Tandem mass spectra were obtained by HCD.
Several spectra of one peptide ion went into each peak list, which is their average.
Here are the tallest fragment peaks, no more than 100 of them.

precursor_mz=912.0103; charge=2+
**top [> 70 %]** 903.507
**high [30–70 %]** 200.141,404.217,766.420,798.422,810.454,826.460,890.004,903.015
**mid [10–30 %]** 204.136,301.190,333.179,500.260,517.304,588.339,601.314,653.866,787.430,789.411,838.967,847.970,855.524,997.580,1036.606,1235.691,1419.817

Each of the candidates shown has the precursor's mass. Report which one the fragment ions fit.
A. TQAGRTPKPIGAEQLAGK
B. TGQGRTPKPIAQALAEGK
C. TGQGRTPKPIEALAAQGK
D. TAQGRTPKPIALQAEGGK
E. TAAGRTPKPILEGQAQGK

Result: B, TGQGRTPKPIAQALAEGK. Match counts for b and y ions: 3 for A, 16 for B, 9 for C, 3 for D and 4 for E.

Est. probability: 0.99
Fragment ions:
| m/z | ion |
|---|---|
| 204.14 | y2 |
| 333.18 | y3 |
| 404.22 | y4 |
| 500.26 | b5 |
| 517.30 | y5 |
| 588.34 | y6 |
| 601.31 | b6 |
| 653.87 | b13²⁺ |
| 787.43 | y8 |
| 810.45 | b16²⁺ |
| 826.46 | b8 |
| 838.97 | b17²⁺ |
| 903.02 | parent-H2O²⁺ |
| 903.51 | parent-NH3²⁺ |
| 997.58 | y10 |
| 1036.61 | b10 |
| 1235.69 | b12 |
| 1419.82 | b14 |